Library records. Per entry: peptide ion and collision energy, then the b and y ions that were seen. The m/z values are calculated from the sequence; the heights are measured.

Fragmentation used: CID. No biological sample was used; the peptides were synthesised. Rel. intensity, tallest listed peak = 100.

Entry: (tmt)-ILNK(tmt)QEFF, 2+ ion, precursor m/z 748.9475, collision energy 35
343.254 13 b1
456.338 8 b2
464.260 6 y5²⁺
521.282 2 y6²⁺
528.352 12 b5²⁺
570.256 6 y4
577.824 2 y7²⁺
592.874 100 b6²⁺
666.408 45 b7²⁺
927.514 10 y5
1041.557 14 y6
1055.698 1 b5
1154.641 25 y7
1184.740 1 b6

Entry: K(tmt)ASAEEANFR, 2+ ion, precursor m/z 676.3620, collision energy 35
322.187 5 y2
423.232 8 b6²⁺
429.302 26 b2
436.230 6 y3
458.750 5 b7²⁺
462.215 2 y8²⁺
497.733 9 y9²⁺
507.267 100 y4
515.772 8 b8²⁺
516.334 21 b3
587.371 30 b4
589.306 29 b9²⁺
636.310 93 y5
716.414 82 b5
765.353 9 y6
836.390 10 y7
845.457 90 b6
916.494 34 b7
923.422 28 y8
994.459 6 y9
1030.537 28 b8
1177.605 30 b9

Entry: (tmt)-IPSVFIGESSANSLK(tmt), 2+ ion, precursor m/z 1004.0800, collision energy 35
343.254 49 b1
376.276 44 y1
440.307 1 b2
489.360 12 y2
527.339 10 b3
532.793 1 y8²⁺
561.304 3 y9²⁺
576.392 100 y3
617.846 2 y10²⁺
626.407 22 b4
690.435 14 y4
691.380 27 y11²⁺
761.472 12 y5
773.476 39 b5
784.430 11 y13²⁺
832.956 32 y14²⁺
848.504 19 y6
886.560 38 b6
935.536 34 y7
943.581 22 b7
1064.578 10 y8
1072.624 25 b8
1121.600 64 y9
1159.656 13 b9
1234.684 22 y10
1246.688 8 b10
1317.725 14 b11
1381.752 26 y11
1431.768 8 b12
1480.821 4 y12
1518.800 4 b13
1567.853 5 y13
1631.884 8 b14
1664.906 92 y14